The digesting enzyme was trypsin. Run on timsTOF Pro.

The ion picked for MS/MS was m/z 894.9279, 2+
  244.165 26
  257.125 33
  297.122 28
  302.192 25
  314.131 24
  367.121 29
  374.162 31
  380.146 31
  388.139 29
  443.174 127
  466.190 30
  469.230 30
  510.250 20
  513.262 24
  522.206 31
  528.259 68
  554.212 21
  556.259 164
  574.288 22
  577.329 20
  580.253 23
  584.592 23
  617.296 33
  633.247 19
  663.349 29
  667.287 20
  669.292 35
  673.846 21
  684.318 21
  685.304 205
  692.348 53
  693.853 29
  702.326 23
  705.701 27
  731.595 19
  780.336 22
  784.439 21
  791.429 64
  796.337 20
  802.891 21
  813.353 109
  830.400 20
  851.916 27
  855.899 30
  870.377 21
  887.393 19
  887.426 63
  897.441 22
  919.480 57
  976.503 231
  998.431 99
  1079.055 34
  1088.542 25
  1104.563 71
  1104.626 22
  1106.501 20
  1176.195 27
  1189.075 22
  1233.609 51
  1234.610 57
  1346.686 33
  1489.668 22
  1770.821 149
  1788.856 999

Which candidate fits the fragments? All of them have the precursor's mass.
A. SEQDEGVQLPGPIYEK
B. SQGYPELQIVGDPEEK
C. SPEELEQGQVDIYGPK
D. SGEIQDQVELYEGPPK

The answer is SPEELEQGQVDIYGPK, option C.

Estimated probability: 0.99
Fragment annotation: 244.165 = y(2), 577.329 = y(5), 692.348 = y(6), 791.429 = y(7), 919.480 = y(8), 976.503 = y(9), 1104.563 = y(10), 1233.609 = y(11), 617.296 = y(11)^2, 1346.686 = y(12), 673.846 = y(12)^2, 802.891 = y(14)^2, 314.131 = b(3), 443.174 = b(4), 556.259 = b(5), 685.304 = b(6), 813.353 = b(7), 870.377 = b(8), 998.431 = b(9), 667.287 = b(6)-H2O, 796.337 = b(7)-NH3, 528.259 = a(5), 1788.856 = p, 469.230 = internal-PEEL, 1234.610 = y(11)+i